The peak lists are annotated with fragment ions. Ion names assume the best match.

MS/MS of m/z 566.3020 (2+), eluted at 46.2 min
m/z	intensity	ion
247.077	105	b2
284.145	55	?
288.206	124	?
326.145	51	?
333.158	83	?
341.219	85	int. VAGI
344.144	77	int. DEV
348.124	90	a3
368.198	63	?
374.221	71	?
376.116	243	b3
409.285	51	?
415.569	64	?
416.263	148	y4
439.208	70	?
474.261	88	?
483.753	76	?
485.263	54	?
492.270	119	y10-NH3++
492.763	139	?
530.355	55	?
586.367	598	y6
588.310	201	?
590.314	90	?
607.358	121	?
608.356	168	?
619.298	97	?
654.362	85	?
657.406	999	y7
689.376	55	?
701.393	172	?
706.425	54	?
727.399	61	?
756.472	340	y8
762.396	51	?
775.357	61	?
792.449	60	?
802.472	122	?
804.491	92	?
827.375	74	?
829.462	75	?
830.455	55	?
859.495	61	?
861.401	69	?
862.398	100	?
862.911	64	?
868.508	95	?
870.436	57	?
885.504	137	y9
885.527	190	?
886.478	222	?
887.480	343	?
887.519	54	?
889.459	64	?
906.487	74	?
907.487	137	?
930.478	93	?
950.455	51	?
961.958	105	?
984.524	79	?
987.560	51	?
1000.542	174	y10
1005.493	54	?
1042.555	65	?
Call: MDEVAGIVAAR
Match confidence: confident
Precursor mass error: +12.4 ppm | Intensity explained: 40% | Cleavages seen: 6 of 10 | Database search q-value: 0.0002 | Measured neutral mass: 1130.589 Da | Peptide ends: one end was not made by the enzyme | Residues whose order the peaks leave open: G6-I7, V8-R11

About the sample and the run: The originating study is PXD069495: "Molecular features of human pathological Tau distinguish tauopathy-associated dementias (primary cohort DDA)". Material from Homo sapiens was analysed. The sample: material: cerebral cortex; clinical group: Alzheimer disease; extract: sarkosyl-insoluble fraction. The proteins underwent trypsin digestion. Spectra were acquired on timsTOF Pro.